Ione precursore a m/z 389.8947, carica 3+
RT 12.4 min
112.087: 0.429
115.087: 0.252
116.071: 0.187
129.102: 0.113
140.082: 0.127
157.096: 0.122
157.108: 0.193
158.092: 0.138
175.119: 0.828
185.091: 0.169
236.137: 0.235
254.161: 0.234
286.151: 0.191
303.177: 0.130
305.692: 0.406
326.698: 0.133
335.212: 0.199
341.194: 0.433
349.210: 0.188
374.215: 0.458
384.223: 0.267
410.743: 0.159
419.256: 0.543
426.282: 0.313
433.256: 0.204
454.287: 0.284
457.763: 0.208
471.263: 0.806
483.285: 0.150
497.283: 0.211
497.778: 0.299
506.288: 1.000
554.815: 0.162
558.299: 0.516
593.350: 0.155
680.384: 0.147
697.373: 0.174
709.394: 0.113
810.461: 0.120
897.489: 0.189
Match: RPSIRSPAQR [0.99]
Chemical formula: C48H86N20O14
Share of listed intensity explained: 76%
Bond coverage: 8 of 9
Residues the ladder does not order: I4-R5
Marked peaks:
mz,ion
175.119,y1
303.177,y2
374.215,y3
471.263,y4
236.137,y4(2+)
558.299,y5
457.763,y8(2+)
506.288,y9(2+)
254.161,b2
341.194,b3
305.692,b5(2+)
349.210,b6(2+)
433.256,b8(2+)
497.283,b9(2+)
157.108,y1-H2O
158.092,y1-NH3
286.151,y2-NH3
697.373,y6-NH3
810.461,y7-NH3
897.489,y8-NH3
497.778,y9-NH3(2+)
593.350,b5-NH3
680.384,b6-NH3
384.223,prec-NH3(3+)
157.096,PS-CO internal
185.091,PS internal
112.087,immonium R-NH3

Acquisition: Sample conditions: run type: standard. Fragmentation was carried out by HCD. The sample consists of synthetic peptides.